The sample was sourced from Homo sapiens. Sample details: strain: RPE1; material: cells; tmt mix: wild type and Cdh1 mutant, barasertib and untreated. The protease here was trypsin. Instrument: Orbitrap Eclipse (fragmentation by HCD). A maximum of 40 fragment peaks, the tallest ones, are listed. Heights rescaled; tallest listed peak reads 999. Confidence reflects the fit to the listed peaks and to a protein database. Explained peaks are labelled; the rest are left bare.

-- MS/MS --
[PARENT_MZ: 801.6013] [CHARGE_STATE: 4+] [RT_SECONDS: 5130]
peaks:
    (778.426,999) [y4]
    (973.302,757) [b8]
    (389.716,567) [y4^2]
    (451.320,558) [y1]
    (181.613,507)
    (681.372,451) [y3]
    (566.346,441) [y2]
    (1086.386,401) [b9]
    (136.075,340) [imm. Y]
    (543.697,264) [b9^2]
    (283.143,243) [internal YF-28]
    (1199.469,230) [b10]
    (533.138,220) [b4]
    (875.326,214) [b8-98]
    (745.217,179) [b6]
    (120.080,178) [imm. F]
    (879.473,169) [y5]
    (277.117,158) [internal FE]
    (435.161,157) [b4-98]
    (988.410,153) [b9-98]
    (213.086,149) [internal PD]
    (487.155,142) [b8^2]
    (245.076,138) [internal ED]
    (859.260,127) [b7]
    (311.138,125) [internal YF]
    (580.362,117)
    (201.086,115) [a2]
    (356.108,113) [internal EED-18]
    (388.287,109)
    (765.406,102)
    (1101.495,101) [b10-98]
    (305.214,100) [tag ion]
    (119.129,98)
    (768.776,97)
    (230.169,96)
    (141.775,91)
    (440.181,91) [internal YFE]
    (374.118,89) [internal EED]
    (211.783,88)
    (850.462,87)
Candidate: [Acetyl]-GEHS[Phospho]PDNNIIYFEAEEDELTPDDK[TMTpro], probability 90%
Modifications: acetylation on the N-terminus, phosphorylation on S4 and a TMTpro tag on K24 | Molecular formula: C129[13C]7H201N30[15N]2O55P | Intensity explained: 85% | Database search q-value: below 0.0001 | From protein: Metal regulatory transcription factor 1 (MTF1, Q14872) | Species: Homo sapiens | Measured neutral mass: 3202.376 Da | Residues whose order the peaks leave open: G1-S4, P5-D6, Y11-L19